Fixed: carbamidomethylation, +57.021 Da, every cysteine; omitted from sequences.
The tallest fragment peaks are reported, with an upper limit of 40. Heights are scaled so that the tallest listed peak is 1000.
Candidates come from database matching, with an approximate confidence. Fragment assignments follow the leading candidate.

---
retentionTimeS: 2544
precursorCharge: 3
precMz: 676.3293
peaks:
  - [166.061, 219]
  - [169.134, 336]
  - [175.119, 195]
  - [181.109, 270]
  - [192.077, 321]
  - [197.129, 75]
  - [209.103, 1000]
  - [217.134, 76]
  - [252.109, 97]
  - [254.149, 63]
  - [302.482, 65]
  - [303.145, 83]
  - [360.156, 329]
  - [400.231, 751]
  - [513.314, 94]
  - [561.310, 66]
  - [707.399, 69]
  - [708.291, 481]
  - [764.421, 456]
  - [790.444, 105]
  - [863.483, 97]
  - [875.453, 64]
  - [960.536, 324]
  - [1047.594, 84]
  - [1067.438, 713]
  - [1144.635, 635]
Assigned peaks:
169.134	int PV-CO
175.119	y1
197.129	int PV
252.109	int GGH
254.149	int PVG
303.145	b2-NH3
360.156	int PFD
400.231	y4
513.314	y5
561.310	int PVGGHI
707.399	y7
708.291	b6
764.421	y8
863.483	y9
960.536	y10
1067.438	b9
Peptide call: YRGDSEPFDPVGGHIPGAR
ID confidence: 90%
PTMs: none
Error: +0.2 ppm
Matched intensity: 60%
Cleavages seen: 8 of 18
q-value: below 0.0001
Observed mass: 2025.966 Da
Residues the ladder does not order: Y1-E6, P7-D9, G13-H14, P16-A18

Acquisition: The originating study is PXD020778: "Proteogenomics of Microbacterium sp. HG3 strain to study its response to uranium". This sample is of Microbacterium sp. origin. Proteolysis was carried out with trypsin. The mass spectrometer used for acquisition was Q Exactive HF.